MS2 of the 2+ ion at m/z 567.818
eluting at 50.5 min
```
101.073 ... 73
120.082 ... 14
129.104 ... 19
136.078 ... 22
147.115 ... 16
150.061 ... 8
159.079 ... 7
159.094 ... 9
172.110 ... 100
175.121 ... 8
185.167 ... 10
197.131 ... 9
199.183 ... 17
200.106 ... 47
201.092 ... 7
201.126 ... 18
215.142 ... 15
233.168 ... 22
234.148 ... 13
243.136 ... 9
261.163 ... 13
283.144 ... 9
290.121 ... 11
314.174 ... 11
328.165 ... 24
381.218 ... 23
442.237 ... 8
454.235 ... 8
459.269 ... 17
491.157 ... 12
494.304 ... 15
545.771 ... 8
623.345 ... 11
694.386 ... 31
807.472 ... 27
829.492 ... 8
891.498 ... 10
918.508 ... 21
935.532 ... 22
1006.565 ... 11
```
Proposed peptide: [Carbamidomethyl]-AAQLAEIFSK
Chance of being right: 0.85
Close rivals: other (0.15)
Molecular formula: C51H83N13O16
Bond coverage: 9 of 9
Taxon: Leuconostoc gelidum
Observed mass: 1133.621 Da
Order not shown by the fragments: none
Explained peaks: 101.073: a1 | 120.082: imm F | 129.104: y1-H2O | 147.115: y1 | 172.110: a2 | 200.106: b2 | 201.092: internal AE | 215.142: internal EI-CO | 233.168: internal IF-CO | 234.148: y2 | 243.136: internal EI | 261.163: internal IF | 314.174: internal LAE | 328.165: b3 | 381.218: y3 | 442.237: internal QLAE | 459.269: y8-H2O²⁺ | 494.304: y4 | 623.345: y5 | 694.386: y6 | 807.472: y7 | 918.508: y8-NH3 | 935.532: y8 | 1006.565: y9

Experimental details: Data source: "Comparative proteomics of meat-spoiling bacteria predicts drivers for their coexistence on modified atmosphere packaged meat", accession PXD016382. Experimental condition: material: bacterial cells; medium: meat simulation medium; time: exponential growth phase. The proteins had been digested by trypsin. Data were collected with HCD fragmentation on Q Exactive HF-X.